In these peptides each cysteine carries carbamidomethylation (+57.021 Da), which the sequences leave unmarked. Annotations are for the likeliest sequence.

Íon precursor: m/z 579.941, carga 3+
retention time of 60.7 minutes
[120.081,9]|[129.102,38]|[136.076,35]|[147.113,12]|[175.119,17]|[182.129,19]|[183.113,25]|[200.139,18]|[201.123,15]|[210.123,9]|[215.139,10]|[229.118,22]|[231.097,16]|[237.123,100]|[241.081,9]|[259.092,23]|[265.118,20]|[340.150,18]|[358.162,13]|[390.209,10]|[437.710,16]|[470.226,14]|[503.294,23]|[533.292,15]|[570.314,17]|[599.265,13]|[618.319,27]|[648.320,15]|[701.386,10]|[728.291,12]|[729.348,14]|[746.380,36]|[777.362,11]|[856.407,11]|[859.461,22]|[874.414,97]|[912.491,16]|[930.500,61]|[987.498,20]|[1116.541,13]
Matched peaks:
147.113  y1
533.292  y4
648.320  y5
777.362  y6
874.414  y7
437.710  y7^2
987.498  y8
1116.541  y9
265.118  b2
129.102  y1-18
856.407  y7-18
237.123  a2
201.123  int EV-28
229.118  int EV
231.097  int EE-28
241.081  int EE-18
259.092  int EE
340.150  int EEV-18
358.162  int EEV
470.226  int PEDK
599.265  int PEDKE
136.076  imm(Y)
Top candidate: TYEEVELPEDKEEK
Match probability: 99%
Could also be: -
Molecular formula: C75H116N16O31; Matched intensity: 61%; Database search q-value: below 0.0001; Source protein: Endonuclease/exonuclease/phosphatase domain-containing protein (MEDL_22671, A0A8S3RIH4); Residues: 51-64; Organism: Mytilus edulis; Order not shown by the fragments: T1-Y2, E3-V5, K11-E13

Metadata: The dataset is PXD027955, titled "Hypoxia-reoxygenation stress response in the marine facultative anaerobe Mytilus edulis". The sample analysed here came from Mytilus edulis. Sample conditions: material: digestive gland mitochondria; extract: phosphoprotein enrichment; treatment: hypoxia-reoxygenation (10 min anoxia, 15 min reoxygenation). Protease: trypsin. Measured on Q Exactive.